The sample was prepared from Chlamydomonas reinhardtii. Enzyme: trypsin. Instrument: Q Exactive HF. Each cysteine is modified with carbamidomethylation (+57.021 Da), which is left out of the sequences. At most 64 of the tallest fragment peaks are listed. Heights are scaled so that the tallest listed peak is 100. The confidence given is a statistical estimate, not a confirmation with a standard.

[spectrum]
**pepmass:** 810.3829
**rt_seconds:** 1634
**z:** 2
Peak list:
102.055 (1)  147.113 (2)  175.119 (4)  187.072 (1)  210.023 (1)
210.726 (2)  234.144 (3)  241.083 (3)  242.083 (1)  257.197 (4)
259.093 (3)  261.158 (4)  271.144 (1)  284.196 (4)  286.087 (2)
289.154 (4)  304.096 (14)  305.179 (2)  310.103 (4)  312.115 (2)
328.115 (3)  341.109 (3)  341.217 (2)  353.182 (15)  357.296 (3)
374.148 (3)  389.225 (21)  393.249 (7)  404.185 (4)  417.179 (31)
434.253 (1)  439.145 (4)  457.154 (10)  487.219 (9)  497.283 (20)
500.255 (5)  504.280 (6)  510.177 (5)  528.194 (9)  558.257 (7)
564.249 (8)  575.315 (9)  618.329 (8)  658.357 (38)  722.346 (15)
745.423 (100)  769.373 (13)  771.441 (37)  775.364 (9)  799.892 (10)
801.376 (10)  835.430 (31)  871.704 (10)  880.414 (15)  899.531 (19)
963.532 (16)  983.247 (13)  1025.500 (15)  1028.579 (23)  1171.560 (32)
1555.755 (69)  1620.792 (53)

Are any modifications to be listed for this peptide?
Yes, record cyclisation to pyroglutamate on the N-terminus and oxidation on M9.

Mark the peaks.
y6-CH4SO (658.357), y7-CH4SO (771.441), y7 (835.430), y9-CH4SO (1028.579), y8-CH4SO (899.531), y8 (963.532), b8-H2O (880.414), y6 (722.346), p-H2O²⁺ (801.376), b4 (457.154), y5 (575.315), b5 (528.194), y4 (504.280), b5-H2O (510.177), y1 (175.119), b3-H2O (310.103), b4-H2O (439.145), b3 (328.115), immonium E (102.055)

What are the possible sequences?
(pyro)-QSEEAEKLM(ox)ADTLR
Probability: 99%
Not ruled out: n/a